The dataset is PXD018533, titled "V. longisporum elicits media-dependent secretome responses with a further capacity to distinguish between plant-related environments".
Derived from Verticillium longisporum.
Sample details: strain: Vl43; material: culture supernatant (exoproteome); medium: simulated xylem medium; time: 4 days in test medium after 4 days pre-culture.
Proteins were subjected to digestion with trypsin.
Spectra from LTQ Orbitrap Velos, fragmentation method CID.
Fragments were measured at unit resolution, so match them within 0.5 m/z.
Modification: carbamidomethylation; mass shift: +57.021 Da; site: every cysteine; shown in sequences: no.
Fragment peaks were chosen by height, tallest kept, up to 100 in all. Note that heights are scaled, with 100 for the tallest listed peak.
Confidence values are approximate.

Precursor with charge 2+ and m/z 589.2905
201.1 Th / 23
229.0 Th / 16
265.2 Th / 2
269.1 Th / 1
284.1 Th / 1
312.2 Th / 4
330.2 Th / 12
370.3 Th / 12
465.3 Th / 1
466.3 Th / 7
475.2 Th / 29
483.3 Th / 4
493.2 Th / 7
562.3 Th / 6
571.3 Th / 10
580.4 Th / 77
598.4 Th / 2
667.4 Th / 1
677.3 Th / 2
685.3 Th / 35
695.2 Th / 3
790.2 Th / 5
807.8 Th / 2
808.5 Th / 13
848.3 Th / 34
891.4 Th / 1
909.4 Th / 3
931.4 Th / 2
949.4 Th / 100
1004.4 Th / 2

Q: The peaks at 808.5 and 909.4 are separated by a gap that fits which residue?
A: The gap comes to 100.9. The residue that fits is threonine (T), residue mass 101.0.

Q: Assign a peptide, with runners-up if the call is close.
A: DITYSDLTLH
Confidence: 0.99

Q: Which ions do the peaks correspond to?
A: 201.1 [a2]; 229.0 [b2]; 269.1 [y2]; 312.2 [b3-18]; 330.2 [b3]; 370.3 [y3]; 475.2 [b4-18 or y8^2]; 483.3 [y4]; 493.2 [b4]; 562.3 [b5-18]; 580.4 [precursor-18^2]; 677.3 [b6-18]; 685.3 [y6]; 695.2 [b6]; 790.2 [b7-18]; 808.5 [b7]; 848.3 [y7]; 891.4 [b8-18]; 909.4 [b8]; 931.4 [y8-18]; 949.4 [y8]

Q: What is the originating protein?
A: Pectate lyase superfamily protein domain-containing protein (BN1723_010420, A0A0G4KXY5), residues 195 to 204; it is shared, with other genes numbering 3.